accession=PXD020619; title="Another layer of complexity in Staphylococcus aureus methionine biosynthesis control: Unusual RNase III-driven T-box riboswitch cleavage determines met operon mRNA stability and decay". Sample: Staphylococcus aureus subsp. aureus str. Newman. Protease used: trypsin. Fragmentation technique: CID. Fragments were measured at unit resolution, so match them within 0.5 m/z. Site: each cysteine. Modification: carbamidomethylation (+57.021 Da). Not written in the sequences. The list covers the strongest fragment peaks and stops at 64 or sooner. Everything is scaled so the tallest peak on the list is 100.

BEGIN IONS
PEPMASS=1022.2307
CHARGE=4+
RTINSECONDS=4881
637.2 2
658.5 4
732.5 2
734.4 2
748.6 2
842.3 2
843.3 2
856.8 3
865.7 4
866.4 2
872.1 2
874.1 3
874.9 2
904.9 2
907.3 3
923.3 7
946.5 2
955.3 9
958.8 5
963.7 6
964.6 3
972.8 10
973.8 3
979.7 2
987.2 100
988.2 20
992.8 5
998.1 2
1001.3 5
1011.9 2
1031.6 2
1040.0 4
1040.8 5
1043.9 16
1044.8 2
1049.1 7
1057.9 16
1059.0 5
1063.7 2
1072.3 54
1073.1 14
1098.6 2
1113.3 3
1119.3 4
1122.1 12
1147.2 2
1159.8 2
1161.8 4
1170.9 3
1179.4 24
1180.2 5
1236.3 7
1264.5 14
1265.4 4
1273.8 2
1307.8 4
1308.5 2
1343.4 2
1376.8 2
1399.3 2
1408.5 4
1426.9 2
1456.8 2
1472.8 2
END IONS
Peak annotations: y19++ = 987.2, y21++ = 1072.3, y23++ = 1179.4, y20++ = 1043.9, b19++ = 1057.9, y25++ = 1264.5, b17++ = 972.8, y26++ = 1307.8, b12 = 1472.8, b5 = 732.5, b8 = 1031.6, y27++ = 1343.4
Putative IDs:
- YYNKYPTTQIEASGLDVGLPEGQM(ox)GNSEVGHM(ox)NIGAGR (90%)
Modified residues: oxidation on M24 and oxidation on M32
Precursor mass error: +1.0 ppm
Share of listed intensity explained: 54%
Bonds covered: 9 of 37
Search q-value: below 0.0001
Protein's organism: Staphylococcus aureus
Neutral mass: 4084.894 Da